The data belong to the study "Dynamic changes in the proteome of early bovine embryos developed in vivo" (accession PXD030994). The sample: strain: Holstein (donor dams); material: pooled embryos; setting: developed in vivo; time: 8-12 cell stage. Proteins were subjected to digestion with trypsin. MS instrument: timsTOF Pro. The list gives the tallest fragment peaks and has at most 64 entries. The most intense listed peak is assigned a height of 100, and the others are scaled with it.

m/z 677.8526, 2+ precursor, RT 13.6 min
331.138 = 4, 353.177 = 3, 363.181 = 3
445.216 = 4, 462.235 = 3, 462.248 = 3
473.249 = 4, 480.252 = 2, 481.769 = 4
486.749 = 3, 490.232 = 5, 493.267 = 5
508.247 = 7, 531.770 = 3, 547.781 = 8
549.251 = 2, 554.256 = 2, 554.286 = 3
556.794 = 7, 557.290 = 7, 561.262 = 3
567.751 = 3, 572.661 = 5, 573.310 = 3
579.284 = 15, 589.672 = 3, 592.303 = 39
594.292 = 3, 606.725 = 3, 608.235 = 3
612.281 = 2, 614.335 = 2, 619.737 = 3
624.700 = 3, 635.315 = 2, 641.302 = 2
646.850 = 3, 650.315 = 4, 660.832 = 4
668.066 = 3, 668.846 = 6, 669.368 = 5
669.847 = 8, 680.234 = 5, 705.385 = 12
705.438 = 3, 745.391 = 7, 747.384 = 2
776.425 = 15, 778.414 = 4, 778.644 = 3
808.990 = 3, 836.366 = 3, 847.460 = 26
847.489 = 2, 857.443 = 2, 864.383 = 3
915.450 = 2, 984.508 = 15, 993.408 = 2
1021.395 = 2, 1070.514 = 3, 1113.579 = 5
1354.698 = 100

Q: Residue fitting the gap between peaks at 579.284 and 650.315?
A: The difference is 71.031, which corresponds to alanine (A), residue mass 71.037.

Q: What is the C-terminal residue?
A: Arginine, i.e. R.

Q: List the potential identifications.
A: ELQHAALGSTATR (confident)

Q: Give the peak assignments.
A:
592.303	y(6)
705.385	y(7) +L
776.425	y(8) +A
847.460	y(9) +A
984.508	y(10) +H
556.794	y(11)^2 +Q
508.247	b(4)
579.284	b(5) +A
650.315	b(6) +A
547.781	y(11)-H2O^2
353.177	b(3)-H2O
490.232	b(4)-H2O
745.391	b(7)-H2O
531.770	b(11)-NH3^2
480.252	a(4)
668.846	precursor-H2O^2
1354.698	precursor